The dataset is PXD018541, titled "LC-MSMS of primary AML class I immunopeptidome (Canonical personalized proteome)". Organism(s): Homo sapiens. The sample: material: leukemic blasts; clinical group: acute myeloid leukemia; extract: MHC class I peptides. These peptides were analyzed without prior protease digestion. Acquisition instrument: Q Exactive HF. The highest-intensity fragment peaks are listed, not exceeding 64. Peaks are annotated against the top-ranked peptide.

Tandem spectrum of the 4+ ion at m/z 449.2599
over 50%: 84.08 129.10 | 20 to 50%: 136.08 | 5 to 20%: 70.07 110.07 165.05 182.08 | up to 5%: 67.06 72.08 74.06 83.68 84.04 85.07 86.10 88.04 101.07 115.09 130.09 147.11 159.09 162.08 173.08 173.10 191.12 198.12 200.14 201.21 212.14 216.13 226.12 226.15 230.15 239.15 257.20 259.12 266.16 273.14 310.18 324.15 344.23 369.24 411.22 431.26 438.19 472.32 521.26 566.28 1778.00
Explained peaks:
y1 +Y: 182.08
y2 +K: 310.18
y3 +T: 411.22
b4: 566.28
b2-NH3: 226.12
Imm-T: 74.06
Imm-K-NH3: 84.08
Imm-H: 110.07
Imm-Y: 136.08
Imm-W: 159.09
Peptide matches:
1) KNWHKSKKKAFTKY: 0.90
Mods: none
Molecular formula: C85H132N24O19
Error: +0.2 ppm
Bond coverage: 4 of 13
Source protein: Large ribosomal subunit protein uL3 (RPL3, P39023)
Protein positions: 120-133
Protein's organism: Homo sapiens